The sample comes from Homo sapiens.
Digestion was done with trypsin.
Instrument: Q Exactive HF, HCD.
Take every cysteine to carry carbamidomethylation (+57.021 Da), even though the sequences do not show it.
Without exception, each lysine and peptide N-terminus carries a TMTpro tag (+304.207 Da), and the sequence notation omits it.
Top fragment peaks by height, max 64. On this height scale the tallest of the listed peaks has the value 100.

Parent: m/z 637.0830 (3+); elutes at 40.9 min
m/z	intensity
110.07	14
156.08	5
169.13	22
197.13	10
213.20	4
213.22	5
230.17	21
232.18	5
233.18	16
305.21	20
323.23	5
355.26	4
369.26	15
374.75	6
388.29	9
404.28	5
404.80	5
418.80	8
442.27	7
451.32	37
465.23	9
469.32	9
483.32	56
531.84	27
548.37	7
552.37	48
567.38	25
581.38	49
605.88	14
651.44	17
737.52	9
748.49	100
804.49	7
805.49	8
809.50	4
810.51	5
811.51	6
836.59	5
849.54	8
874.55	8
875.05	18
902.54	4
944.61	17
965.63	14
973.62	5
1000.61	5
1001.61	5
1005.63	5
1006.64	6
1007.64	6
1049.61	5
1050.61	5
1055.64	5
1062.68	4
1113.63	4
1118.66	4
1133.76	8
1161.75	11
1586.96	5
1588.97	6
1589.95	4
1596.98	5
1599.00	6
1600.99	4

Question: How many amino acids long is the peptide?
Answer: Residues: 9.

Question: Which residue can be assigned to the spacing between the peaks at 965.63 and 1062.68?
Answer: The match is proline (P): gap 97.05, residue mass 97.05.

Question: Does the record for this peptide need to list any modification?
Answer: Modifications to report: none.

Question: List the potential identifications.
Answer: KVEPVPVTK, 0.99

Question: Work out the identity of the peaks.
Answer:
m/z 169.13: int(PV-CO)
m/z 197.13: int(PV)
m/z 305.21: tag ion
m/z 369.26: b1²⁺
m/z 374.75: y4²⁺
m/z 418.80: b2²⁺
m/z 451.32: y1
m/z 483.32: b3²⁺
m/z 531.84: b4²⁺
m/z 552.37: y2
m/z 581.38: b5²⁺
m/z 651.44: y3
m/z 737.52: b1
m/z 748.49: y4
m/z 836.59: b2
m/z 944.61: y6
m/z 965.63: b3
m/z 1055.64: y7-H2O
m/z 1062.68: b4
m/z 1133.76: a5
m/z 1161.75: b5

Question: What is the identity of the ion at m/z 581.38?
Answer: mz=581.38; ion=b5²⁺; description=the first 5 residues (KVEPV), charge 2+

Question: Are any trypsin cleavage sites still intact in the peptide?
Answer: After K1; 1 in total.